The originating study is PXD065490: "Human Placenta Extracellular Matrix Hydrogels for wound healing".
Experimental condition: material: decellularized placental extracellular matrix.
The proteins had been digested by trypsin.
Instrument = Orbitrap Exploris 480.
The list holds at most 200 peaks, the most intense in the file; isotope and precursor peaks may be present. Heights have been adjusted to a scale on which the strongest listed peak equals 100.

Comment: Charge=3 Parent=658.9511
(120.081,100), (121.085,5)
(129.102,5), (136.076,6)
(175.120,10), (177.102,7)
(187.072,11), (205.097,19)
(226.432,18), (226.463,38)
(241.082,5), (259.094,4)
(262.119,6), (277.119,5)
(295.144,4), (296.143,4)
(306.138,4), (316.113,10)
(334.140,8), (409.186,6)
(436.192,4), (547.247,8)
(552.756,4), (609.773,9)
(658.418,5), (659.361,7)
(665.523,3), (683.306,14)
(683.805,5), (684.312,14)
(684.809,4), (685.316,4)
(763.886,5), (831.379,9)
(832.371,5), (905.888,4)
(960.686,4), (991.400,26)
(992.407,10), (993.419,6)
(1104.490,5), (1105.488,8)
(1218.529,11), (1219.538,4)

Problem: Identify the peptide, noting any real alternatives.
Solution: FGEEFFNIC(+57.02)FHENER
Posterior probability: 99%

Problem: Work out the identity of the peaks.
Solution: 120.081 = F immonium | 121.085 = F immonium M+1 | 175.120 = y1 | 177.102 = a2 | 187.072 = GE internal | 205.097 = b2 | 241.082 = EE-18 internal | 259.094 = EE internal | 262.119 = FN internal | 277.119 = EF internal | 295.144 = FF internal | 316.113 = GEE internal | 334.140 = b3 | 409.186 = FFN internal | 547.247 = y4 | 552.756 = y8^2 | 609.773 = y9^2 | 683.306 = y10^2 | 683.805 = y10^2 M+1 | 684.312 = y5 | 685.316 = y5 M+1 | 831.379 = y6 | 905.888 = y14-17^2 | 991.400 = y7 | 992.407 = y7 M+1 | 1104.490 = y8 | 1218.529 = y9 | 1219.538 = y9 M+1

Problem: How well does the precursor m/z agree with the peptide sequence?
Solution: The m/z calculates to 658.9528, so the error is -2.6 ppm.